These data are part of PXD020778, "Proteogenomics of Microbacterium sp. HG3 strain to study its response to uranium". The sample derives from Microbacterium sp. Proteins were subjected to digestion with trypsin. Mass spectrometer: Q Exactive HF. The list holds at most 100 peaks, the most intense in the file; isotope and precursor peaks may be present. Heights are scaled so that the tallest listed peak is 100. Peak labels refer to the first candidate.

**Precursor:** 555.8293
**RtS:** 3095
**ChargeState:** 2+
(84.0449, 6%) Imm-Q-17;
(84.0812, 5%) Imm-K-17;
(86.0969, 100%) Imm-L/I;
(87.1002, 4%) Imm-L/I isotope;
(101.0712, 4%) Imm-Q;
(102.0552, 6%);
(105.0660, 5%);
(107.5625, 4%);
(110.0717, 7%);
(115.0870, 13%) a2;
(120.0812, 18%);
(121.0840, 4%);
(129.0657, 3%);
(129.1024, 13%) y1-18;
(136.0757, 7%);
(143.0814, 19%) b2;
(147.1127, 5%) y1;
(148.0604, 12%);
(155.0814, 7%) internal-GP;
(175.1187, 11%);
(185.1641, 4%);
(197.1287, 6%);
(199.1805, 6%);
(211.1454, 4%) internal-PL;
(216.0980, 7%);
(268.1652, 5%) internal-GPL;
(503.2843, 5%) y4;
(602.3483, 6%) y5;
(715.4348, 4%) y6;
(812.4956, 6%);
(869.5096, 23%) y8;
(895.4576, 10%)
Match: AAVGPLVDQLK, probability 99%
Modified residues: none
Calculated monoisotopic mass: 1109.6445 Da
Precursor error: -0.4 ppm
Backbone bonds with an ion: 6 of 10
Measured neutral mass: 1109.644 Da
Residues whose order the peaks leave open: G4-P5, D8-L10